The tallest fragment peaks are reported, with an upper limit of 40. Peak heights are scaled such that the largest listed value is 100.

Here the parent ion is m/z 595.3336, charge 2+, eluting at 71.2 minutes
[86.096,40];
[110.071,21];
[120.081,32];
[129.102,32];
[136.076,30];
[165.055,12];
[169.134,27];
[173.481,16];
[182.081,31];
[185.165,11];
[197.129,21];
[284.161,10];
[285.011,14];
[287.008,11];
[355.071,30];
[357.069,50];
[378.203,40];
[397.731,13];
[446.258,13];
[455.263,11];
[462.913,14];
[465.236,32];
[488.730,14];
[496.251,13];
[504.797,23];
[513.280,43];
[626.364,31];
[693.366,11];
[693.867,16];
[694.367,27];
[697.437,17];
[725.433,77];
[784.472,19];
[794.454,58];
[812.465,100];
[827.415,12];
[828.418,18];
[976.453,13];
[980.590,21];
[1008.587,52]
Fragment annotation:
* 182.081 = y1
* 378.203 = y3
* 465.236 = y4
* 513.280 = b4
* 626.364 = b5
* 725.433 = b6
* 812.465 = b7
* 455.263 = b8²⁺
* 1008.587 = b9
* 504.797 = b9²⁺
* 496.251 = b4-NH3
* 794.454 = b7-H2O
* 397.731 = b7-H2O²⁺
* 446.258 = b8-H2O²⁺
* 697.437 = a6
* 784.472 = a7
* 980.590 = a9
* 169.134 = int(PV-CO)
* 197.129 = int(PV)
* 284.161 = int(VSP)
* 86.096 = immonium L/I
* 136.076 = immonium Y
Sequence: RLQDLVSPVY
ID confidence: secure, 99%
Also possible: n/a
PTMs: none
Elemental formula: C54H88N14O16
Monoisotopic mass: 1188.6503 Da
Mass error: +2.0 ppm
Explained intensity: 67%
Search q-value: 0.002
Protein's organism: Homo sapiens
Neutral mass: 1188.653 Da

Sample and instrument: Sample source (organism): Homo sapiens. The sample: run type: fraction series; strain: SK-N-MC expressing HLA-A*02:01; material: cells; health: Ewing sarcoma; treatment: interferon gamma; dose: 100 IU/mL; time: 24 h; extract: HLA class I peptides (bb7.2 immunoprecipitation); fraction: 1. The workflow contained no protease digestion step. Instrument: Orbitrap Fusion; fragmentation: HCD.